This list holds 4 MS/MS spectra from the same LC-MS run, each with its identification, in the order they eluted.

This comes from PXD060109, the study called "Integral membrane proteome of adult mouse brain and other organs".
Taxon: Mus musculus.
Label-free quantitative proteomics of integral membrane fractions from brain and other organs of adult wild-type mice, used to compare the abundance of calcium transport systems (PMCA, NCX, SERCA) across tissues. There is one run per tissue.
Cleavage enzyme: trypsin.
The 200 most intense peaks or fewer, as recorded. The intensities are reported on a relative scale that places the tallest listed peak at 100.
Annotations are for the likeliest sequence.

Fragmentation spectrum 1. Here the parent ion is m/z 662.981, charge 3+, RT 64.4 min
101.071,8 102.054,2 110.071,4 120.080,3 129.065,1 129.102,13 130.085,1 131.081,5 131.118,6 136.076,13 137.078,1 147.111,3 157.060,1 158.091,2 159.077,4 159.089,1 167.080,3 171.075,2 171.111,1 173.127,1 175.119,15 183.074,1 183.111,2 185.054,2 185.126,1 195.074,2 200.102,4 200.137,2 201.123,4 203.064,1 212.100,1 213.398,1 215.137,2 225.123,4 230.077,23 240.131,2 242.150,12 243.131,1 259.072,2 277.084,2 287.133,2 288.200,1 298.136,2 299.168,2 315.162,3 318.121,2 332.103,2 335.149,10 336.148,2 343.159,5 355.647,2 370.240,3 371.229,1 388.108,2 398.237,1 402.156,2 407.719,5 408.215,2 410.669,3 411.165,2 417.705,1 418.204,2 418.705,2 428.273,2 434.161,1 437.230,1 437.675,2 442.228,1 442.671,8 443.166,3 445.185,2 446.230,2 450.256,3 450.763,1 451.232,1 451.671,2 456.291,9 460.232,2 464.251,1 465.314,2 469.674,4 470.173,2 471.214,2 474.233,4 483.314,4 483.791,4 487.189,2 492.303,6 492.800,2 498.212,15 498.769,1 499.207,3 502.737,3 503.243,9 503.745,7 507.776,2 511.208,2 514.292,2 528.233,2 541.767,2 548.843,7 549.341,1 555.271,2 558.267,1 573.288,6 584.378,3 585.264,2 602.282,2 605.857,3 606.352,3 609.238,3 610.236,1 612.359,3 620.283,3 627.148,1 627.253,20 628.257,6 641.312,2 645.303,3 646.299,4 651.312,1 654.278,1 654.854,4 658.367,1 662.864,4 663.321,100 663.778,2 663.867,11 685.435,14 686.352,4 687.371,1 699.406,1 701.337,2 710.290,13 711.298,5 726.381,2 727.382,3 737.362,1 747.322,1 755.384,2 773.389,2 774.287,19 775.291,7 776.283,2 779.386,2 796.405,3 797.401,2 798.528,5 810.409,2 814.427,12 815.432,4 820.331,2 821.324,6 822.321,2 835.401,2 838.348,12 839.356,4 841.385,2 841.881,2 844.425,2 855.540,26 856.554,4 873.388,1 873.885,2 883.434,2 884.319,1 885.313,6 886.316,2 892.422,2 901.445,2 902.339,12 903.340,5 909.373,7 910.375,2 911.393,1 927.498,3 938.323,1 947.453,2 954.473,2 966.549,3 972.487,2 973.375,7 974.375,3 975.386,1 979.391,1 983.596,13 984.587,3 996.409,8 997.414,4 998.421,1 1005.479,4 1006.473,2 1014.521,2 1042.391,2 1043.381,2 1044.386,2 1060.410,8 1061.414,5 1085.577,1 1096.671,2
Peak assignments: 175.119 = y(1) | 335.149 = y(2) | 498.212 = y(3) | 627.253 = y(4) | 774.287 = y(5) | 902.339 = y(6) | 451.671 = y(6)++ | 973.375 = y(7) | 487.189 = y(7)++ | 1060.410 = y(8) | 873.388 = y(14)++ | 242.150 = b(2) | 370.240 = b(3) | 612.359 = b(5) | 699.406 = b(6) | 814.427 = b(7) | 407.719 = b(7)++ | 927.498 = b(8) | 464.251 = b(8)++ | 507.776 = b(9)++ | 1085.577 = b(10) | 158.091 = y(1)-NH3 | 318.121 = y(2)-NH3 | 609.238 = y(4)-H2O | 710.290 = y(5)-CH4SO | 838.348 = y(6)-CH4SO | 884.319 = y(6)-H2O | 885.313 = y(6)-NH3 | 442.671 = y(6)-H2O++ | 443.166 = y(6)-NH3++ | 1042.391 = y(8)-H2O | 1043.381 = y(8)-NH3 | 225.123 = b(2)-NH3 | 465.314 = b(4)-H2O | 796.405 = b(7)-H2O | 498.769 = b(9)-H2O++ | 584.378 = a(5) | 287.133 = int. SAQ | 371.229 = int. KLE | 101.071 = Q immonium | 102.054 = E immonium | 136.076 = Y immonium | 137.078 = Y immonium iso1 | 610.236 = y(4)-H2O iso1 | 628.257 = y(4) iso1 | 711.298 = y(5)-CH4SO iso1 | 775.291 = y(5) iso1 | 797.401 = b(7)-H2O iso1 | 815.432 = b(7) iso1 | 839.356 = y(6)-CH4SO iso1 | 873.885 = y(14)++ iso1 | 886.316 = y(6)-NH3 iso1 | 903.340 = y(6) iso1 | 974.375 = y(7) iso1 | 975.386 = y(7) iso2 | 1044.386 = y(8)-NH3 iso1 | 1061.414 = y(8) iso1
Proposed sequence: IQKLESDISAQM[Oxidation]EYC[Carbamidomethyl]R 99%

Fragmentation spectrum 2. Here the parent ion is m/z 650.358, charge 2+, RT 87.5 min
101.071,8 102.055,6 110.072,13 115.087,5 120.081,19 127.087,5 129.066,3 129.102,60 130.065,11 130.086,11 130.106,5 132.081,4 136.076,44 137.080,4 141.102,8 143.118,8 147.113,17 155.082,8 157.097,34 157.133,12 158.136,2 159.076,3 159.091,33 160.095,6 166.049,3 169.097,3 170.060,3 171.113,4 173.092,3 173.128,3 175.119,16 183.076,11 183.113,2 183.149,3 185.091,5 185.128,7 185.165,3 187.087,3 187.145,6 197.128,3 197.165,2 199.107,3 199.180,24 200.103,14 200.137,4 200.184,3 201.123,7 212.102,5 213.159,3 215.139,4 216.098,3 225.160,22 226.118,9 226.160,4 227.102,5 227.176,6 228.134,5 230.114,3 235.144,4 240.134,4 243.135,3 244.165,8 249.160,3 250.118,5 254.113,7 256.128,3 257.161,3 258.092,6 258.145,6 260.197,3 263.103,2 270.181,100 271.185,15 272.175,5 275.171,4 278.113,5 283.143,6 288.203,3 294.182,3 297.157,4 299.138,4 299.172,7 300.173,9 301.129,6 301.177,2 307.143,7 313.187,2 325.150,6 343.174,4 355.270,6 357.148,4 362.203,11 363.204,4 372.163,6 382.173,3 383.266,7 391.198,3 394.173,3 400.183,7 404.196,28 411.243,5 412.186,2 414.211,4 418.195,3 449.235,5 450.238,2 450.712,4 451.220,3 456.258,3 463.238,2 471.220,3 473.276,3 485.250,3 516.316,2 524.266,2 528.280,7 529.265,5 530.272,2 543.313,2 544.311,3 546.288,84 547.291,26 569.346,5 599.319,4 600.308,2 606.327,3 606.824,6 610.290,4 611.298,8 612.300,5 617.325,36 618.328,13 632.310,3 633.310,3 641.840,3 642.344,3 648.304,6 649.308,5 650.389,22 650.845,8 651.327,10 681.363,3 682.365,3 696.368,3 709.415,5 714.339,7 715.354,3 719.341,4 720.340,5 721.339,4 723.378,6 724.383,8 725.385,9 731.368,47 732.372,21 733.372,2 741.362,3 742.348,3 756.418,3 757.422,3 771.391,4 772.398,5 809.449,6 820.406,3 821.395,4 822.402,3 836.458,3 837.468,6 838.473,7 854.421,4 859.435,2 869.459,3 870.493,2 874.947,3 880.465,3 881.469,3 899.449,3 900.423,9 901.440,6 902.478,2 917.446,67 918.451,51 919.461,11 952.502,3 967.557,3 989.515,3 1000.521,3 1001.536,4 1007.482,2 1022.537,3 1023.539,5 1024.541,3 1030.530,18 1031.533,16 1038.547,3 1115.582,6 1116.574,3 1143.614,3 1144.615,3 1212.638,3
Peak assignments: 147.113 = y(1) | 275.171 = y(2) | 362.203 = y(3) | 449.235 = y(4) | 546.288 = y(5) | 617.325 = y(6) | 731.368 = y(7) | 917.446 = y(8) | 1030.530 = y(9) | 1143.614 = y(10) | 157.097 = b(2) | 270.181 = b(3) | 383.266 = b(4) | 569.346 = b(5) | 130.086 = y(1)-NH3 | 257.161 = y(2)-H2O | 258.145 = y(2)-NH3 | 528.280 = y(5)-H2O | 529.265 = y(5)-NH3 | 599.319 = y(6)-H2O | 714.339 = y(7)-NH3 | 900.423 = y(8)-NH3 | 450.712 = y(8)-NH3++ | 129.102 = a(2) | 355.270 = a(4) | 641.840 = prec-NH3++ | 141.102 = int. AP-CO | 169.097 = int. AP | 185.091 = int. PS | 185.165 = int. VL-CO | 199.180 = int. LI-CO | 213.159 = int. VL | 216.098 = int. SQ | 227.176 = int. LI | 256.128 = int. APS | 301.129 = int. WN | 400.183 = int. PSSQ | 414.211 = int. IWN | 485.250 = int. IWNA | 101.071 = Q immonium | 159.091 = W immonium | 130.106 = a(2) iso1 | 160.095 = W immonium iso1 | 200.184 = int. LI-CO iso1 | 271.185 = b(3) iso1 | 363.204 = y(3) iso1 | 450.238 = y(4) iso1 | 530.272 = y(5)-NH3 iso1 | 547.291 = y(5) iso1 | 618.328 = y(6) iso1 | 642.344 = prec-NH3++ iso1 | 732.372 = y(7) iso1 | 733.372 = y(7) iso2 | 918.451 = y(8) iso1 | 919.461 = y(8) iso2 | 1031.533 = y(9) iso1 | 1144.615 = y(10) iso1
Proposed sequence: GVLIWNAPSSQK 99%

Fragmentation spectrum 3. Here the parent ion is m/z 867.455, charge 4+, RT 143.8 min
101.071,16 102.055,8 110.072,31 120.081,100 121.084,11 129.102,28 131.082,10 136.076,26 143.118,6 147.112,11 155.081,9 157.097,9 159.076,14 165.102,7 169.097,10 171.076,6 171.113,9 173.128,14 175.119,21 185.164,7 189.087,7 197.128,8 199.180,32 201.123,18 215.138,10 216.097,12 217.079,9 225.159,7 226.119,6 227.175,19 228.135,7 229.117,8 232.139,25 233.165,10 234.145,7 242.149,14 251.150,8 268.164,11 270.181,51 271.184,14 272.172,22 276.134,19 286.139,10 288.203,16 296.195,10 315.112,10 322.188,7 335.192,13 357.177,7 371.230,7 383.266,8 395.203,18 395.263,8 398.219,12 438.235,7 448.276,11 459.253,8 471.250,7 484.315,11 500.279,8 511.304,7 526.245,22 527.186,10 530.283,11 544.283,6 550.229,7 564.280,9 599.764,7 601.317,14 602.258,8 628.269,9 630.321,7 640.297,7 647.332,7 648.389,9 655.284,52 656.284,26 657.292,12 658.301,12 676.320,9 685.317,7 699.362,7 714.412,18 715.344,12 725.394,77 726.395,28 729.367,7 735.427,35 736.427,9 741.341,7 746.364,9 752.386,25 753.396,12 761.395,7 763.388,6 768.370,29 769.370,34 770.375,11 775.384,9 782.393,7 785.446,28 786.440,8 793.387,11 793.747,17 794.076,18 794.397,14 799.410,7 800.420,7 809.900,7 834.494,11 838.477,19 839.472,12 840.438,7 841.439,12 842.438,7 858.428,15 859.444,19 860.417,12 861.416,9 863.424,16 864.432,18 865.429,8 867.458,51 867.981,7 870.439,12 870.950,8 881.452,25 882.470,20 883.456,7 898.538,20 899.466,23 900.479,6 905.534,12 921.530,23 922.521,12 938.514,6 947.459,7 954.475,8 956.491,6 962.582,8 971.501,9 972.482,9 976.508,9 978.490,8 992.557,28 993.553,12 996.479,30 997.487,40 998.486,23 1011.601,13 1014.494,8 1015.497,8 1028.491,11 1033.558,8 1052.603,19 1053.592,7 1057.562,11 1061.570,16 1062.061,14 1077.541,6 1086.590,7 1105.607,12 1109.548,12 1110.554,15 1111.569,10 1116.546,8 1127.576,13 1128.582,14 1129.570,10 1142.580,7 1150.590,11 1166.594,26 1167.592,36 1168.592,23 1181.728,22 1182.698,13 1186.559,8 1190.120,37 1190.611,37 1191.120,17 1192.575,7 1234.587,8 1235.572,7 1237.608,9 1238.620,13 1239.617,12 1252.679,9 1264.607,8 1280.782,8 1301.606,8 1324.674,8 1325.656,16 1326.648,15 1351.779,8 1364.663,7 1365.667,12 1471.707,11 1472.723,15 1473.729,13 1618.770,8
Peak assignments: 175.119 = y(1) | 322.188 = y(2) | 459.253 = y(3) | 530.283 = y(4) | 601.317 = y(5) | 714.412 = y(6) | 785.446 = y(7) | 898.538 = y(8) | 1011.601 = y(9) | 1181.728 = y(11) | 1280.782 = y(12) | 1061.570 = y(21)++ | 761.395 = y(22)+++ | 1190.120 = y(23)++ | 793.747 = y(23)+++ | 159.076 = b(2) | 676.320 = b(7) | 775.384 = b(8) | 971.501 = b(10)-H2O | 131.082 = a(2) | 867.458 = prec++++ | 228.135 = int. AVG | 270.181 = int. VGL | 315.112 = int. PC[Carbamidomethyl]G | 383.266 = int. VGLL | 101.071 = Q immonium | 102.055 = E immonium | 110.072 = H immonium | 120.081 = F immonium | 121.084 = F immonium iso1 | 271.184 = int. VGL iso1 | 794.076 = y(23)+++ iso1 | 1190.611 = y(23)++ iso1 | 1191.120 = y(23)++ iso2
Proposed sequence: SASTESLVLTVPC[Carbamidomethyl]GPDATNSQAVGLLLALAAHFR 90%
Likely interfering peptide: FGQVTPM[Oxidation]EVDILFQLADLYEPR, charge 3, m/z 866.44; its peaks: 272.172 = y(2) | 564.280 = y(4) | 630.321 = b(6) | 863.424 = y(7) | 976.508 = y(8)

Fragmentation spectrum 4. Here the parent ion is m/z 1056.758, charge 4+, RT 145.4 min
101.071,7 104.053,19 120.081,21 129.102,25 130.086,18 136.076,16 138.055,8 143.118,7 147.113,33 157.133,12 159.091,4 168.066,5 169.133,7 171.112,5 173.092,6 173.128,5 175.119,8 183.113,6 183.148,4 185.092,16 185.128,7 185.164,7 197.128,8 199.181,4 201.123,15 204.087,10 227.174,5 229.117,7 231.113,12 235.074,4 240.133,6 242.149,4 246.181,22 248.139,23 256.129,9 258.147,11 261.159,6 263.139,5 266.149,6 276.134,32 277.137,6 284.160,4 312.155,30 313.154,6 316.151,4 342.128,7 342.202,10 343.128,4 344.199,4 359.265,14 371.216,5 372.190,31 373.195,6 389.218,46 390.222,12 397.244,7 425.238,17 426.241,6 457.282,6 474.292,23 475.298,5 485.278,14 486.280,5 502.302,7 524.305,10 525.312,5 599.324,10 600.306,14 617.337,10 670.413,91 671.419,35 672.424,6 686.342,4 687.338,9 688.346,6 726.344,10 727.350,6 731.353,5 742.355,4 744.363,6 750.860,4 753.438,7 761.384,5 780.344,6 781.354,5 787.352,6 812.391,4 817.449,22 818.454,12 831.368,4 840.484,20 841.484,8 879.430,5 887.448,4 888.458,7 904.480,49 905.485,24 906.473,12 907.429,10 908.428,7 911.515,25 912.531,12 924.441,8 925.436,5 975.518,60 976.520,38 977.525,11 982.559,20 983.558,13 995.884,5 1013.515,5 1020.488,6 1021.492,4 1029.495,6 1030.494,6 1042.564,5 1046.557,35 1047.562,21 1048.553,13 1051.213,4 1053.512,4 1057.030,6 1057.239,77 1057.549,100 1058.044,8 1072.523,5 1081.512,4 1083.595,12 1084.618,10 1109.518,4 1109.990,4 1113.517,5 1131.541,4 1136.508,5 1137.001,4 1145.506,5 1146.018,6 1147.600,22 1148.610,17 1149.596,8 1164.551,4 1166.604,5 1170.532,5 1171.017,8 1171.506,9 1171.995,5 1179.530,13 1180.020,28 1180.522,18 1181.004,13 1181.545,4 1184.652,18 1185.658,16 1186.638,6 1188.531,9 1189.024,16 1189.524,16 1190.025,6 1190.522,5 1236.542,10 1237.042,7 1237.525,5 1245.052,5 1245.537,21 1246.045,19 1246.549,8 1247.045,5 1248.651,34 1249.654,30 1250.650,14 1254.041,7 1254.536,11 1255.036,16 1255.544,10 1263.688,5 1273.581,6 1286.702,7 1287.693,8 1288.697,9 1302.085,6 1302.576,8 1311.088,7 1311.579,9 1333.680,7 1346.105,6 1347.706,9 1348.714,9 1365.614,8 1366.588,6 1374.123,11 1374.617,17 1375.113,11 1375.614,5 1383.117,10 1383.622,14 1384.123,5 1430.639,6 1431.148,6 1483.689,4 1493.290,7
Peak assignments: 147.113 = y(1) | 246.181 = y(2) | 359.265 = y(3) | 474.292 = y(4) | 670.413 = y(6) | 817.449 = y(7) | 904.480 = y(8) | 975.518 = y(9) | 1046.557 = y(10) | 1147.600 = y(11) | 1248.651 = y(12) | 276.134 = b(2) | 389.218 = b(3) | 502.302 = b(4) | 761.384 = b(7) | 924.441 = b(8) | 1273.581 = b(11) | 1188.531 = b(20)++ | 1254.041 = b(21)++ | 129.102 = y(1)-H2O | 130.086 = y(1)-NH3 | 840.484 = y(8)-CH4SO | 887.448 = y(8)-NH3 | 911.515 = y(9)-CH4SO | 982.559 = y(10)-CH4SO | 1184.652 = y(12)-CH4SO | 372.190 = b(3)-NH3 | 485.278 = b(4)-NH3 | 599.324 = b(5)-H2O | 600.306 = b(5)-NH3 | 687.338 = b(6)-NH3 | 744.363 = b(7)-NH3 | 1053.512 = b(9)-H2O | 1179.530 = b(20)-H2O++ | 1180.020 = b(20)-NH3++ | 1245.537 = b(21)-NH3++ | 1302.085 = b(22)-NH3++ | 1430.639 = b(25)-NH3++ | 101.071 = a(1) | 248.139 = a(2) | 143.118 = int. GL-CO | 169.133 = int. PV-CO | 171.112 = int. GL | 173.092 = int. TA | 173.128 = int. IS-CO | 183.113 = int. IS-H2O | 197.128 = int. PV | 199.181 = int. LL-CO | 201.123 = int. IS | 227.174 = int. LL | 229.117 = int. LD | 235.074 = int. SM[Oxidation] | 240.133 = int. ISG-H2O | 258.147 = int. ISG | 261.159 = int. FL | 312.155 = int. PVD | 316.151 = int. LDS | 342.202 = int. LLD | 425.238 = int. PVDI | 524.305 = int. PVDIV | 104.053 = M immonium | 120.081 = F immonium | 136.076 = Y immonium | 277.137 = b(2) iso1 | 373.195 = b(3)-NH3 iso1 | 390.222 = b(3) iso1 | 426.241 = int. PVDI iso1 | 475.298 = y(4) iso1 | 486.280 = b(4)-NH3 iso1 | 525.312 = int. PVDIV iso1 | 671.419 = y(6) iso1 | 672.424 = y(6) iso2 | 688.346 = b(6)-NH3 iso1 | 818.454 = y(7) iso1 | 841.484 = y(8)-CH4SO iso1 | 905.485 = y(8) iso1 | 976.520 = y(9) iso1 | 977.525 = y(9) iso2 | 983.558 = y(10)-CH4SO iso1 | 1047.562 = y(10) iso1 | 1148.610 = y(11) iso1 | 1180.522 = b(20)-NH3++ iso1 | 1185.658 = y(12)-CH4SO iso1 | 1189.024 = b(20)++ iso1 | 1189.524 = b(20)++ iso2 | 1190.025 = b(20)++ iso3 | 1246.045 = b(21)-NH3++ iso1 | 1246.549 = b(21)-NH3++ iso2 | 1247.045 = b(21)-NH3++ iso3 | 1249.654 = y(12) iso1 | 1250.650 = y(12) iso2 | 1254.536 = b(21)++ iso1 | 1255.036 = b(21)++ iso2 | 1255.544 = b(21)++ iso3 | 1302.576 = b(22)-NH3++ iso1 | 1431.148 = b(25)-NH3++ iso1
Proposed sequence: QFLLDSGYFSDNILC[Carbamidomethyl]HFC[Carbamidomethyl]ASMISGLVTTAASM[Oxidation]PVDIVK 99%